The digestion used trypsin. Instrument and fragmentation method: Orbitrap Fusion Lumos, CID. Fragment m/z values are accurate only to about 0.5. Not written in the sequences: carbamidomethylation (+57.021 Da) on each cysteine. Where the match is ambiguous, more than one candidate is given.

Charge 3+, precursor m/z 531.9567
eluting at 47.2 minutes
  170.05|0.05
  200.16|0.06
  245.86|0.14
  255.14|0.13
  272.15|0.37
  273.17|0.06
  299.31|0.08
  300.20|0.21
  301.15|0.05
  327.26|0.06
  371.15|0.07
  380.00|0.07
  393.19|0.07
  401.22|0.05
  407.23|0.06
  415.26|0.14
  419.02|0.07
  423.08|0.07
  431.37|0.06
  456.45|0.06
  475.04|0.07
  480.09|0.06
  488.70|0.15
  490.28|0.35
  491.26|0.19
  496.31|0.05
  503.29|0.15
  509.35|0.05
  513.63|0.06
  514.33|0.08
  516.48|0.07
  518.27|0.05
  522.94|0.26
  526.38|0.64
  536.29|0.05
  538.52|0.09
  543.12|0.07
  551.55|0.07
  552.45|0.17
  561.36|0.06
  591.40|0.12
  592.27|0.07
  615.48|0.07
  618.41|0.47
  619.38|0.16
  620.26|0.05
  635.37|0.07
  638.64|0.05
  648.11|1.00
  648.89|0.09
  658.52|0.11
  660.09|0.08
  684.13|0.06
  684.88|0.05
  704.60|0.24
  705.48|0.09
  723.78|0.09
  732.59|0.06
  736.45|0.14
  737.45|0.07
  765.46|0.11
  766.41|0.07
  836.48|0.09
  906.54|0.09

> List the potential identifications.
WLIHAHAFDVSGIK - very strong, 99%

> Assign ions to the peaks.
a(2) 272.15 | b(2) 300.20 | b(7)^2 415.26 | b(8)^2 488.70 | y(5) 503.29 | y(10)^2 522.94 | precursor-H2O^3 526.38 | y(11)^2 591.40 | y(6) 618.41 | y(6) isotope 619.38 | y(12)^2 648.11 | y(13)^2 704.60 | y(7) 765.46 | y(7) isotope 766.41 | y(8) 836.48

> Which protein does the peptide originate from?
CRISPR-associated protein CasA (L860_05635, A0A9X5LVB2), residues 158 to 171.

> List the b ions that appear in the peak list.
b2, b7 and b8.